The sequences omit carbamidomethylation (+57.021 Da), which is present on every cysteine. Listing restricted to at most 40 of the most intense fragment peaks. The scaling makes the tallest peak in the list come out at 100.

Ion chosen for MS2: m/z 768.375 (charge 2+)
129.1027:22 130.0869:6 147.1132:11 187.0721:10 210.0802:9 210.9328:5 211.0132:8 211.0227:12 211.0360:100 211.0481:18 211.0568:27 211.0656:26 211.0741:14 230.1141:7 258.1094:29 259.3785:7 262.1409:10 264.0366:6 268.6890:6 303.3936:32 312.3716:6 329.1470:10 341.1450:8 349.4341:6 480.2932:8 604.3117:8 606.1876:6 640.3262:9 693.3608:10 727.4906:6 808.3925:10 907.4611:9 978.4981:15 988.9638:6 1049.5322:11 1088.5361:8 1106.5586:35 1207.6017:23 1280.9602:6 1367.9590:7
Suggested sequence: ADAATGAAVDKATMDK
Assignment confidence: 0.99
Mods: none
Elemental formula: C62H106N18O25S
Protein match: Glutaredoxin-related protein 5, mitochondrial (Grx5, Q8SXQ5)
Measured neutral mass: 1534.735 Da
Peptide ends: one end was not made by the enzyme
Identified fragments:
  147.1132 y1
  262.1409 y2
  693.3608 y6
  808.3925 y7
  907.4611 y8
  978.4981 y9
  1049.5322 y10
  1106.5586 y11
  1207.6017 y12
  604.3117 y12^2+
  187.0721 b2
  258.1094 b3
  329.1470 b4
  129.1027 y1-H2O
  130.0869 y1-NH3
  1088.5361 y11-H2O
  230.1141 a3

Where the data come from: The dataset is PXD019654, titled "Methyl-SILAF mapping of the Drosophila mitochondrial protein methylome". The analysed material came from Drosophila melanogaster. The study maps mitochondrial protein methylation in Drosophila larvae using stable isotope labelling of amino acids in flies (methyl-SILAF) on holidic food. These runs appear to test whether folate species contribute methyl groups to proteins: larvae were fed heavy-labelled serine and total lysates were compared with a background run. Proteolysis: trypsin. The fragments were produced by HCD.